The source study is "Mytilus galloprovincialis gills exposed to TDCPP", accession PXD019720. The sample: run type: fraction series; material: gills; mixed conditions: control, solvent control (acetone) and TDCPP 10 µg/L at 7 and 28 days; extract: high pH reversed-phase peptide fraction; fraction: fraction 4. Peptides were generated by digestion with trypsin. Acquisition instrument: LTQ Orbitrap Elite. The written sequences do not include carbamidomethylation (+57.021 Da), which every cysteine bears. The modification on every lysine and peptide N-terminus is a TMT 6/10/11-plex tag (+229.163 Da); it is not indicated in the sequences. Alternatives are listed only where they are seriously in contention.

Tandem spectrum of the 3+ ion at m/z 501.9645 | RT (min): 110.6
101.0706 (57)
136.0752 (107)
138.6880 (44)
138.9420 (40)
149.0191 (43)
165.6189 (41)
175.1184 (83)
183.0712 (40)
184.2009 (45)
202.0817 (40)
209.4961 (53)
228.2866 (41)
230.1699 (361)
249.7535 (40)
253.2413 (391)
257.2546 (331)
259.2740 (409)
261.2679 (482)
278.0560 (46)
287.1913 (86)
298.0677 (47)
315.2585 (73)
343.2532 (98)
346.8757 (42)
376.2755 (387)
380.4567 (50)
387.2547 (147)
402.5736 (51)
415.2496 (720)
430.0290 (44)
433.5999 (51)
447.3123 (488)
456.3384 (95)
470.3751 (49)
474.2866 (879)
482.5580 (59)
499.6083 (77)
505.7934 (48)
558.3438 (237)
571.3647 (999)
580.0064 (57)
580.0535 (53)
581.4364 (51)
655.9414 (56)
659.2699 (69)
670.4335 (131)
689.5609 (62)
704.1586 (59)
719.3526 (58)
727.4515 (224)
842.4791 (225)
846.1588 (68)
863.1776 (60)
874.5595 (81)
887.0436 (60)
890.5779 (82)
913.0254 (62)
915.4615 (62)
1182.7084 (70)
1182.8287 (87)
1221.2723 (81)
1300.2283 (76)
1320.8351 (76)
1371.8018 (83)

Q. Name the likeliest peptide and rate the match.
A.
1. IIDVGDSQAK [near certain]

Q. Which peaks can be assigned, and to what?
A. 376.2755 y1, 447.3123 y2, 343.2532 b1, 456.3384 b2, 571.3647 b3, 670.4335 b4, 727.4515 b5, 842.4791 b6, 558.3438 y3-NH3, 315.2585 a1, 101.0706 imm Q, 230.1699 tag ion

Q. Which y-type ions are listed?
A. y1 and y2.

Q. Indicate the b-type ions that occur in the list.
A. b1, b2, b3, b4, b5 and b6.